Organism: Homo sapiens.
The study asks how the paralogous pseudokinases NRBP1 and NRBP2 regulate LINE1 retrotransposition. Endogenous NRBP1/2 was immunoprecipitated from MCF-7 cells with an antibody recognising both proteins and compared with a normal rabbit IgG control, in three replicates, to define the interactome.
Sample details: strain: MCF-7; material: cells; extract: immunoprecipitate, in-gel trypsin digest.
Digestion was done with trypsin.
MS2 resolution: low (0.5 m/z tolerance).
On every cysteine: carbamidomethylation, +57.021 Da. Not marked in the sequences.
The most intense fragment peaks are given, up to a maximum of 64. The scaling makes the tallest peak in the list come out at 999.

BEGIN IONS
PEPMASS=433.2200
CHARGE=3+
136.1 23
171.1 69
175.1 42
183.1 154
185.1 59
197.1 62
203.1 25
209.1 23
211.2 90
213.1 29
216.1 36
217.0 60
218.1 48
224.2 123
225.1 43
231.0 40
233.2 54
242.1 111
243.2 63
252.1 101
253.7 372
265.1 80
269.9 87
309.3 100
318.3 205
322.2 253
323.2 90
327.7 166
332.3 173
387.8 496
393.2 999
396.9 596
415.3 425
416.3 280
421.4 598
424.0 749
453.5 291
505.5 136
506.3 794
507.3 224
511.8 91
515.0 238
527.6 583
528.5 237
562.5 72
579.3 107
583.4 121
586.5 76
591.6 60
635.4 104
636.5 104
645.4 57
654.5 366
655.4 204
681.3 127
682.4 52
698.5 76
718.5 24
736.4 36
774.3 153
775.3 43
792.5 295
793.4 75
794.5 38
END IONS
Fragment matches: 393.2 -> y3, 506.3 -> y4, 396.9 -> b6 2+, 387.8 -> b6-H2O 2+, 415.3 -> b3-H2O, 253.7 -> y4 2+, 792.5 -> b6, 453.5 -> b7 2+, 322.2 -> y2, 515.0 -> y8 2+, 507.3 -> y4 isotope, 318.3 -> y5 2+, 332.3 -> b5 2+, 242.1 -> a2, 635.4 -> y5, 252.1 -> b2-H2O, 309.3 -> y5-H2O 2+, 793.4 -> b6 isotope, 645.4 -> b5-H2O, 175.1 -> y1, 736.4 -> y6, 136.1 -> Y immonium
Match: [Acetyl]-VKYETELAM[Oxidation]R (0.75); alternatively something unlisted (0.25)
Neutral mass: 1296.638 Da